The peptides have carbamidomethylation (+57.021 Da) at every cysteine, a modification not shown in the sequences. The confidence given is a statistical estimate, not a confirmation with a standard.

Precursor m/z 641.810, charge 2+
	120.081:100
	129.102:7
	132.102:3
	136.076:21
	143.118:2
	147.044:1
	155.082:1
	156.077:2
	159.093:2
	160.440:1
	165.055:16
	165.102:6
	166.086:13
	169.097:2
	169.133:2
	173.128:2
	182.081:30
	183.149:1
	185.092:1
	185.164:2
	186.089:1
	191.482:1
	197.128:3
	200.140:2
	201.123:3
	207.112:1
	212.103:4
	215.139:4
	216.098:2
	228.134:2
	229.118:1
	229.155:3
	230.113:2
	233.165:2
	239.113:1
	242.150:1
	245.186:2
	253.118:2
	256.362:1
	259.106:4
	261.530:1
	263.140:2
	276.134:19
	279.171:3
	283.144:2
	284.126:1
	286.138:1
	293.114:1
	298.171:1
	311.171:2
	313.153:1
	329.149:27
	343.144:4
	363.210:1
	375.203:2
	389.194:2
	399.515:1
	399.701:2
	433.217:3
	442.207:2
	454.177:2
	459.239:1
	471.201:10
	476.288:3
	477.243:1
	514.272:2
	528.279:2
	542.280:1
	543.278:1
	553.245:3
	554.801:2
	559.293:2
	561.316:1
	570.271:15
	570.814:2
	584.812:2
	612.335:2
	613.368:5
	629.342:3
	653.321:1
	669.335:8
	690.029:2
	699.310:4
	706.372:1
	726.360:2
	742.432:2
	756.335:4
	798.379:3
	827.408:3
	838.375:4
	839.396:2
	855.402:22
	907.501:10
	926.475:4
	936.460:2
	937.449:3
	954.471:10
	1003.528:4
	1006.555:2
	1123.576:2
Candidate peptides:
1. VPNMQVEGVFY, 99%
Calculated mass: 1281.6064 Da
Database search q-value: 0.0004
Source protein: RNA-splicing ligase RtcB homolog (RTCB, Q9Y3I0)
Position in protein: 27-37
Protein's organism: Homo sapiens
Precursor neutral mass: 1281.605 Da
Order not fixed by the main ion series: V1-P2
Fragment assignments: y1 182.081, y2 329.149, b2 197.128, b3 311.171, b4 442.207, b5 570.271, b6 669.335, b7 798.379, b8 855.402, b9 954.471, b5-NH3 553.245, b8-NH3 838.375, b9-H2O 936.460, b9-NH3 937.449, a2 169.133, a8 827.408, a9 926.475, internal QV-CO 200.140, internal VE-CO 201.123, internal PN 212.103, internal QV 228.134, internal VE 229.118, internal VEG 286.138, internal PNM 343.144, internal PNMQ 471.201, internal PNMQVE 699.310, imm. F 120.081, imm. Y 136.076

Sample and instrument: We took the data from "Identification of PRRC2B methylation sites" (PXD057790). The sample under study is from Homo sapiens. Proteolytic enzyme: chymotrypsin. The instrument in this experiment was Q Exactive; ions were fragmented by HCD.